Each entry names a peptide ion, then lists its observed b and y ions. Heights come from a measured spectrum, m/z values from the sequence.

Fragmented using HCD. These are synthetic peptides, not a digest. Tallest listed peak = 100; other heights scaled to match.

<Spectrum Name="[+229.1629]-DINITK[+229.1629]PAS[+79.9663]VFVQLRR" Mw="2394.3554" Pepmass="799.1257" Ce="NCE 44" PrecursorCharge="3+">
<mass>175.12 345.20 572.32 458.28 685.41 786.46 656.41 331.22 620.89 409.75 444.30 818.50 917.57 1143.71 671.43</mass>
<rel_int>100.0 81.0 59.0 23.0 18.0 12.0 9.0 3.0 3.0 2.0 2.0 2.0 2.0 2.0 1.0</rel_int>
<ann>"y(1)" "b(1)" "b(3)" "b(2)" "b(4)" "b(5)" "b(8)++" "y(2)" "b(7)++" "y(6)++" "y(3)" "y(6)" "y(7)" "b(6)" "y(5)"</ann>
</Spectrum>

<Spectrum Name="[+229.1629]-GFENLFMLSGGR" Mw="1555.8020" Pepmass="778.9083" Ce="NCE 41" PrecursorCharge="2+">
<mass>677.35 790.43 175.12 937.50 287.19 563.30 434.26 994.51 376.19 767.39 1068.54 289.16 880.47 489.28 620.32 1123.56 232.14 1270.62</mass>
<rel_int>100.0 77.0 61.0 51.0 34.0 34.0 24.0 23.0 17.0 17.0 16.0 15.0 13.0 10.0 10.0 10.0 8.0 7.0</rel_int>
<ann>"b(4)" "b(5)" "y(1)" "b(6)" "b(1)" "b(3)" "b(2)" "y(9)" "y(4)" "y(7)" "b(7)" "y(3)" "y(8)" "y(5)" "y(6)" "y(10)" "y(2)" "y(11)"</ann>
</Spectrum>

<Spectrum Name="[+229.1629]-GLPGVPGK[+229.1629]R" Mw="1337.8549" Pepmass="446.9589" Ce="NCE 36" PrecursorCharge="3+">
<mass>554.35 470.30 400.28 343.73 175.12 686.45 653.42 287.19 582.88 939.59 526.84 393.26 842.54 421.77 589.40 497.33</mass>
<rel_int>100.0 73.0 61.0 42.0 39.0 39.0 29.0 20.0 18.0 17.0 9.0 6.0 6.0 5.0 3.0 2.0</rel_int>
<ann>"b(4)" "y(7)++" "b(2)" "y(4)++" "y(1)" "y(4)" "b(5)" "b(1)" "b(8)++" "y(7)" "y(8)++" "y(5)++" "y(6)" "y(6)++" "y(3)" "b(3)"</ann>
</Spectrum>

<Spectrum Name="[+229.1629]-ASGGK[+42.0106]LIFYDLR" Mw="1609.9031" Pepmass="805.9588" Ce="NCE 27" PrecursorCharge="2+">
<mass>288.20 1323.71 898.56 785.47 301.21 175.12 1045.62 388.24 672.39 713.36 1310.71 449.78 393.24 403.23 523.32 566.29 826.45 939.53 1208.69 1223.68 445.26</mass>
<rel_int>100.0 38.0 11.0 9.0 8.0 7.0 5.0 4.0 4.0 4.0 4.0 3.0 2.0 2.0 2.0 2.0 2.0 2.0 2.0 2.0 1.0</rel_int>
<ann>"y(2)" "b(10)" "b(7)" "b(6)" "b(1)" "y(1)" "b(8)" "b(2)" "b(5)" "y(5)" "y(11)" "b(7)++" "b(6)++" "y(3)" "b(8)++" "y(4)" "y(6)" "y(7)" "b(9)" "y(10)" "b(3)"</ann>
</Spectrum>